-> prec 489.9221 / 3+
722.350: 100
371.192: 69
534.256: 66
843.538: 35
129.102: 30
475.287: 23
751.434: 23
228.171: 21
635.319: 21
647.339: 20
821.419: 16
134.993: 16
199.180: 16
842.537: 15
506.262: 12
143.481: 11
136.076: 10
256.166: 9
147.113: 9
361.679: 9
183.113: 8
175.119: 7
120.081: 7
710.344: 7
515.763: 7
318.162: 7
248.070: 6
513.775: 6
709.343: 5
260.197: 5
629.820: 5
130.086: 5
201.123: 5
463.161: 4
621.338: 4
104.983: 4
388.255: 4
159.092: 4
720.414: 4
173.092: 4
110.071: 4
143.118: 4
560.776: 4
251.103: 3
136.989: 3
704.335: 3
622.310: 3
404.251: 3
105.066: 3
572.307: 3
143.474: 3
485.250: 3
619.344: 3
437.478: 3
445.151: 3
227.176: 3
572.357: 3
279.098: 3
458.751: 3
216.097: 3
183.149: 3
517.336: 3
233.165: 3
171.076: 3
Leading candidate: (cam)-VVDYLVSC(cam)SGALK
Confidence in the match: leaning, 75%
Competing matches: none in contention
Precursor neutral mass: 1466.744 Da
Peak labels: 147.113 -> y1, 260.197 -> y2, 388.255 -> y4, 475.287 -> y5, 635.319 -> y6, 318.162 -> y6++, 722.350 -> y7, 361.679 -> y7++, 821.419 -> y8, 256.166 -> b2, 371.192 -> b3, 534.256 -> b4, 647.339 -> b5, 130.086 -> y1-NH3, 704.335 -> y7-H2O, 458.751 -> y9-H2O++, 129.102 -> a1, 228.171 -> a2, 506.262 -> a4, 619.344 -> a5, 216.097 -> int SGA, 248.070 -> int SC(cam), 251.103 -> int DY-CO, 279.098 -> int DY, 136.076 -> imm. Y

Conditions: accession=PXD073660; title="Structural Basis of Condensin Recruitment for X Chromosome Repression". Species of origin: Caenorhabditis elegans. Peptides were generated by digestion with trypsin. Acquired on Orbitrap Ascend.